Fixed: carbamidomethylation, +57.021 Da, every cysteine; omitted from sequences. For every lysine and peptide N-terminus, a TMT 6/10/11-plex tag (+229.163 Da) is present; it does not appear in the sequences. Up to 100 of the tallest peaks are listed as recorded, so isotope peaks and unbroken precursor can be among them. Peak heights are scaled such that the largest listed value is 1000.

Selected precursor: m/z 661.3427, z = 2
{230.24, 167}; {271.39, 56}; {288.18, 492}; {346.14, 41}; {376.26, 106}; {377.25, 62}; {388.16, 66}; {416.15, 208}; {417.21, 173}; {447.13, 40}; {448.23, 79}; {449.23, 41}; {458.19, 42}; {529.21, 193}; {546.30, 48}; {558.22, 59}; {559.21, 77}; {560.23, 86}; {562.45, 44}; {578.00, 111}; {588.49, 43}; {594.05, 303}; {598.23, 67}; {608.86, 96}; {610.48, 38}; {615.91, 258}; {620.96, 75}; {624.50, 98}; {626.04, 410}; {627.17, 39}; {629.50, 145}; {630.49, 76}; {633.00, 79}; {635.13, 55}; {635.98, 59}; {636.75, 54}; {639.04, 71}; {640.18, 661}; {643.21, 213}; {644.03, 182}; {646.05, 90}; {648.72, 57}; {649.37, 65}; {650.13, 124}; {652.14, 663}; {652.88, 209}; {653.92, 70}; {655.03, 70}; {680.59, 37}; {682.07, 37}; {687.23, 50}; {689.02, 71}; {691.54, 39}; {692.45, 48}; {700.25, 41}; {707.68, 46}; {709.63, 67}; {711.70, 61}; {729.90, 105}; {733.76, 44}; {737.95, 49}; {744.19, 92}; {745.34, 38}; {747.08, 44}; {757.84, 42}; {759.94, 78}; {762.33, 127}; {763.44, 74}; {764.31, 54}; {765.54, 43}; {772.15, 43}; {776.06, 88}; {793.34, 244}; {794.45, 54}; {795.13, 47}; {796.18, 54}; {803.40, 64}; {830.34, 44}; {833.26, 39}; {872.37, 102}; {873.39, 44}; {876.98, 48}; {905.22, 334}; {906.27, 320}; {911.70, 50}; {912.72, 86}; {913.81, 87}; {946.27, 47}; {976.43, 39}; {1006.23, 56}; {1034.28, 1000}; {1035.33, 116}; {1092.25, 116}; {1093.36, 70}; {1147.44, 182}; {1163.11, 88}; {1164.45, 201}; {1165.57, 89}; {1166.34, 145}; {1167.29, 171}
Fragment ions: 1034.28 = b(6); 652.14 = prec-H2O++; 288.18 = y(2); 905.22 = b(5); 793.34 = y(6); 416.15 = b(1); 529.21 = b(2); 1147.44 = b(7); 1035.33 = b(6) 13C; 598.23 = b(3)-H2O; 794.45 = y(6) 13C; 546.30 = y(4)
Possible sequences:
* WLSCEELR (0.99)
Chemical formula: C55[13C]4H93N14[15N]O17S
Mass error: +0.7 ppm
Share of listed intensity explained: 30%
Backbone bonds with an ion: 6 of 7
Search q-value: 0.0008
Neutral mass: 1320.671 Da
Stretches of unproven order: S3-C4

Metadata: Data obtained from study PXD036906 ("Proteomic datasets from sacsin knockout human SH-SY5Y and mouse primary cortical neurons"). Sample species: Mus musculus. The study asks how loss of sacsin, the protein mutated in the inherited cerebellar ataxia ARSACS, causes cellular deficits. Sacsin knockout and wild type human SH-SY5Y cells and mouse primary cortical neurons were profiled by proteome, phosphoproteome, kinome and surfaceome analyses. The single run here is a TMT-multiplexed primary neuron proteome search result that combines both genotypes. Peptides were produced with trypsin as the protease. Fragmentation method: CID. The fragment scans are low resolution (about ±0.5 m/z).